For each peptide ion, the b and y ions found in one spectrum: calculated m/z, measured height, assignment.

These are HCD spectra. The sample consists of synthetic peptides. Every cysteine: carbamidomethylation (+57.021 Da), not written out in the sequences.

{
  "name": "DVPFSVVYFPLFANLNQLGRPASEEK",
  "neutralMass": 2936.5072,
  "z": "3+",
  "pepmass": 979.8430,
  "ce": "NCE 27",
  "data": [[147.11, 2, "y(1)"], [215.10, 4, "b(2)"], [276.16, 2, "y(2)"], [312.16, 7, "b(3)"], [546.26, 4, "b(5)"], [645.32, 6, "b(6)"], [660.32, 7, "y(6)"], [744.39, 3, "b(7)"], [763.90, 2, "y(14)++"], [816.42, 2, "y(7)"], [837.43, 5, "y(15)++"], [873.44, 4, "y(8)"], [907.46, 3, "b(8)"], [942.50, 100, "y(17)++"], [986.53, 2, "y(9)"], [1016.04, 65, "y(18)++"], [1097.57, 88, "y(19)++"], [1147.10, 96, "y(20)++"], [1196.64, 27, "y(21)++"], [1228.63, 3, "y(11)"], [1240.15, 52, "y(22)++"], [1313.69, 12, "y(23)++"], [1341.71, 3, "y(12)"], [1362.21, 13, "y(24)++"], [1455.76, 5, "y(13)"], [1526.79, 4, "y(14)"], [1884.00, 6, "y(17)"]]
}

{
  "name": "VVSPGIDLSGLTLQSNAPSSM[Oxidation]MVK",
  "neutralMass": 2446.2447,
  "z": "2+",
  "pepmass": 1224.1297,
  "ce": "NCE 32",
  "data": [[147.11, 9, "y(1)"], [199.14, 15, "b(2)"], [246.18, 8, "y(2)"], [286.18, 8, "b(3)"], [377.22, 12, "y(3)"], [524.26, 10, "y(4)"], [553.33, 8, "b(6)"], [611.29, 13, "y(5)"], [668.36, 6, "b(7)"], [781.45, 10, "b(8)"], [795.37, 100, "y(7)"], [866.41, 25, "y(8)"], [925.50, 6, "b(10)"], [980.45, 22, "y(9)"], [1067.49, 42, "y(10)"], [1081.55, 43, "y(21)++"], [1125.06, 8, "y(22)++"], [1139.63, 6, "b(12)"], [1195.54, 27, "y(11)"], [1308.63, 24, "y(12)"], [1409.68, 34, "y(13)"], [1579.78, 23, "y(15)"], [1666.81, 15, "y(16)"], [1779.90, 7, "y(17)"]]
}

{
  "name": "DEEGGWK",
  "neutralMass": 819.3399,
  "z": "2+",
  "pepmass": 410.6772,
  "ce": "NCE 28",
  "data": [[147.11, 62, "y(1)"], [245.08, 47, "b(2)"], [333.19, 4, "y(2)"], [390.21, 8, "y(3)"], [447.24, 57, "y(4)"], [576.28, 100, "y(5)"]]
}

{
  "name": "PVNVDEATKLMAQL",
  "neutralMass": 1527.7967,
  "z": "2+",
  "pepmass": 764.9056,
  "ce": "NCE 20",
  "data": [[132.10, 1, "y(1)"], [197.13, 21, "b(2)"], [260.16, 37, "y(2)"], [311.17, 25, "b(3)"], [331.20, 33, "y(3)"], [410.24, 30, "b(4)"], [462.24, 11, "y(4)"], [525.27, 19, "b(5)"], [534.29, 3, "b(10)++"], [575.32, 9, "y(5)"], [599.81, 4, "b(11)++"], [635.33, 7, "b(12)++"], [654.31, 17, "b(6)"], [666.85, 3, "y(12)++"], [699.36, 100, "b(13)++"], [703.42, 12, "y(6)"], [716.38, 2, "y(13)++"], [725.35, 17, "b(7)"], [804.46, 14, "y(7)"], [826.39, 15, "b(8)"], [875.50, 13, "y(8)"], [954.49, 9, "b(9)"], [1004.54, 11, "y(9)"], [1067.57, 13, "b(10)"], [1119.57, 28, "y(10)"], [1198.61, 30, "b(11)"], [1218.64, 7, "y(11)"], [1269.65, 29, "b(12)"], [1332.68, 20, "y(12)"], [1397.71, 1, "b(13)"], [1431.75, 1, "y(13)"]]
}

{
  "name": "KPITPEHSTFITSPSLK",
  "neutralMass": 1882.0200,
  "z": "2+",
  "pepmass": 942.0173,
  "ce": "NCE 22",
  "data": [[339.24, 17, "b(3)"], [440.29, 54, "b(4)"], [444.28, 35, "y(4)"], [531.31, 16, "y(5)"], [632.36, 17, "y(6)"], [666.38, 12, "b(6)"], [772.90, 15, "y(14)++"], [829.44, 38, "y(15)++"], [868.96, 32, "b(16)++"], [877.97, 100, "y(16)++"], [1080.59, 10, "y(10)"], [1217.65, 16, "y(11)"], [1439.75, 12, "b(13)"], [1443.75, 62, "y(13)"], [1544.80, 20, "y(14)"], [1657.88, 10, "y(15)"]]
}

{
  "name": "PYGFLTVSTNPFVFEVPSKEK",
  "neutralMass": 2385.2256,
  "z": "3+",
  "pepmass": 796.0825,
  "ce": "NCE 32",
  "data": [[147.11, 10, "y(1)"], [261.12, 21, "b(2)"], [276.16, 6, "y(2)"], [318.14, 24, "b(3)"], [404.25, 6, "y(3)"], [465.21, 19, "b(4)"], [482.26, 5, "y(8)++"], [491.28, 7, "y(4)"], [578.30, 21, "b(5)"], [588.34, 100, "y(5)"], [605.33, 3, "y(10)++"], [653.86, 18, "y(11)++"], [679.34, 17, "b(6)"], [687.40, 27, "y(6)"], [761.40, 13, "y(13)++"], [778.41, 22, "b(7)"], [804.92, 5, "y(14)++"], [816.45, 23, "y(7)"], [865.45, 6, "b(8)"], [961.52, 3, "y(17)++"], [963.51, 60, "y(8)"], [966.49, 7, "b(9)"], [1062.58, 32, "y(9)"], [1063.56, 32, "y(19)++"], [1080.54, 21, "b(10)"], [1209.65, 6, "y(10)"], [1306.70, 17, "y(11)"], [1324.66, 3, "b(12)"], [1420.75, 4, "y(12)"]]
}